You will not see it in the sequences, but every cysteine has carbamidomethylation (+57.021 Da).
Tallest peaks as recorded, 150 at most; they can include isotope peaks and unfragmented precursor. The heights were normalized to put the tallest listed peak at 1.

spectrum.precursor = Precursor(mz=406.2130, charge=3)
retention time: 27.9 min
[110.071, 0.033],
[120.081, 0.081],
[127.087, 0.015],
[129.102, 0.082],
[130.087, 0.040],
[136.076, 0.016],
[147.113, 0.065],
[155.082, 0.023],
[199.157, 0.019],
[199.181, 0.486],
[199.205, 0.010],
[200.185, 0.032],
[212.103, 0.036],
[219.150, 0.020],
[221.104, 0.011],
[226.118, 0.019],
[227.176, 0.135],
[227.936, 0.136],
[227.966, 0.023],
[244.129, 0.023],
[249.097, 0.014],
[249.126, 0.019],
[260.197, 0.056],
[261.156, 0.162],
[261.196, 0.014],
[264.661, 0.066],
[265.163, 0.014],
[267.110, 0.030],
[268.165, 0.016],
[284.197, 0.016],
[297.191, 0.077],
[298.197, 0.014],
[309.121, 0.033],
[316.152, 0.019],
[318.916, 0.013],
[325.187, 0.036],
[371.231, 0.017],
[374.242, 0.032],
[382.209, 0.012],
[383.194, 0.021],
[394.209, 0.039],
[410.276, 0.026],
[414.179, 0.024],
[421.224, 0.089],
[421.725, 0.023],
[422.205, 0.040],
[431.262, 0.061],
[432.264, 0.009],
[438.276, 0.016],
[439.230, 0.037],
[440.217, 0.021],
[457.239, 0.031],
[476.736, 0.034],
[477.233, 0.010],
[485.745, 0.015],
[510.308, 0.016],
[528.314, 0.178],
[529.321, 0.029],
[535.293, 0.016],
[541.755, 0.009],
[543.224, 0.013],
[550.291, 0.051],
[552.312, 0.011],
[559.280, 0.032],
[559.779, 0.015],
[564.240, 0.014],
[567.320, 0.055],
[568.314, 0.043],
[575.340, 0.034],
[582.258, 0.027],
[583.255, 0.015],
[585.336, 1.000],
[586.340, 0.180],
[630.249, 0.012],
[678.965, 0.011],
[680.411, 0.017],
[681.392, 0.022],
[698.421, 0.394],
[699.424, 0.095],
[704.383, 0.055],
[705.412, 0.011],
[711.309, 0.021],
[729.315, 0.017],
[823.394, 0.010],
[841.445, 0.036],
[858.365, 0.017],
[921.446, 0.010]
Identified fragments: y1 = 147.113, y2 = 260.197, y5 = 575.340, y6 = 704.383, y7 = 841.445, y7^2+ = 421.224, y8^2+ = 485.745, y9^2+ = 559.280, b6 = 729.315, y1-18 = 129.102, y1-17 = 130.087, y3-18 = 371.231, y8-18^2+ = 476.736, b6-18 = 711.309, a2 = 219.150, immonium H = 110.071, immonium F = 120.081, y7^2+ isotope = 421.725, y8-18^2+ isotope = 477.233, y9^2+ isotope = 559.779
Rank 1: VFEHESVELK
Estimated probability: 90%
Modifications: none
Formula: C55H85N13O18
Calculated monoisotopic mass: 1215.6136 Da
Precursor mass error: +3.0 ppm
Intensity explained: 16%
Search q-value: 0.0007
Looks chimeric with: ILGPGLNK (2+), giving b2 = 227.176, y2 = 261.156, b3 = 284.197, y3 = 374.242, y4 = 431.262, y5 = 528.314, y6 = 585.336, y7 = 698.421

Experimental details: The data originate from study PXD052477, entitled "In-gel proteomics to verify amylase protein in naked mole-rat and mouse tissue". Organisms in this study: Mus musculus and Heterocephalus glaber. The study asks how naked mole-rat hearts handle glycogen under anoxia and whether amylase protein is present in naked mole-rat and mouse organs. Heart, liver and brain homogenates from both species were separated by SDS-PAGE, and bands in the expected amylase size ranges were excised and analysed by proteomics to verify amylase. Experimental condition: extract: in-gel tryptic digest. Protease for the digest: trypsin. Instrument: Orbitrap Exploris 480; fragmentation: HCD.